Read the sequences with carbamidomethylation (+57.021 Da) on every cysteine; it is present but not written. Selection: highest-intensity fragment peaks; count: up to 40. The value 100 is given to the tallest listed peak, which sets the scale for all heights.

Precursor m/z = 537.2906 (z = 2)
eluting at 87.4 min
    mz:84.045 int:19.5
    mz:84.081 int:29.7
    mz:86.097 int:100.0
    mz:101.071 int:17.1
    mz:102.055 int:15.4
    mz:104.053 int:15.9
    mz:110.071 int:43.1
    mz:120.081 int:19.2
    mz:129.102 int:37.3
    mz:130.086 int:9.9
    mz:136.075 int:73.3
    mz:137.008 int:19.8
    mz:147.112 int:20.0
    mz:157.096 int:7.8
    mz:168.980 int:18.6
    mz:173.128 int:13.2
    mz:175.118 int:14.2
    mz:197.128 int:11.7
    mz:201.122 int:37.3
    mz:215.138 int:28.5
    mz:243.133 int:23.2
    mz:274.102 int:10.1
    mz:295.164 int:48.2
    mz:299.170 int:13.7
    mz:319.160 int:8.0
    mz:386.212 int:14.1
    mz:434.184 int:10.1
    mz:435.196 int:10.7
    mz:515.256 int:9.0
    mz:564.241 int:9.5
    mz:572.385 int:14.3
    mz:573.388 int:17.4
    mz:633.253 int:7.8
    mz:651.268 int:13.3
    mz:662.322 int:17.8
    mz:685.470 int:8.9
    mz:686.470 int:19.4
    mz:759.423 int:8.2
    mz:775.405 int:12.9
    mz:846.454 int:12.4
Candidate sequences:
- IGQLFQ[Deamidated]GPGR - 90%
Molecular formula: C48H76N14O14; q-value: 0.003; Neutral mass: 1072.567 Da
Peak labels: 84.05: imm. Q-NH3, 86.10: imm. L/I, 101.07: imm. Q, 120.08: imm. F, 175.12: y(1), 299.17: b(3), 386.21: y(4), 515.26: y(5), 662.32: y(6), 775.41: y(7)

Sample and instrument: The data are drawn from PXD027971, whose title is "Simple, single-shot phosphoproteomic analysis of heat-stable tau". Organisms in this study: Macaca mulatta and Rattus norvegicus. The study develops an antibody-free, single-shot LC-MS/MS method to profile phosphorylation across the whole heat-stable tau protein, first in young versus aged rat frontal cortex and then in rhesus macaque prefrontal cortex. Macaques of different ages, young (<18 years) and aged (>18 years), including an aged animal with known low tau phosphorylation, were analysed. Each sample was run as total lysate and after TiO2 phosphopeptide enrichment, using either DTT or TCEP reduction. Heat-stable (boiled, high salt, beta-mercaptoethanol) brain lysate; DTT or TCEP reduction, iodoacetamide alkylation, trypsin digestion, C18 desalting; total or TiO2-enriched phosphopeptides; nanoAcquity C18 140 min gradient, Q Exactive Plus, top-20 DDA HCD. Sample details: material: dorsolateral prefrontal cortex; time: 15.5 years of age; age group: young; extract: heat-stable fraction, total lysate (unenriched). Digestion was done with trypsin.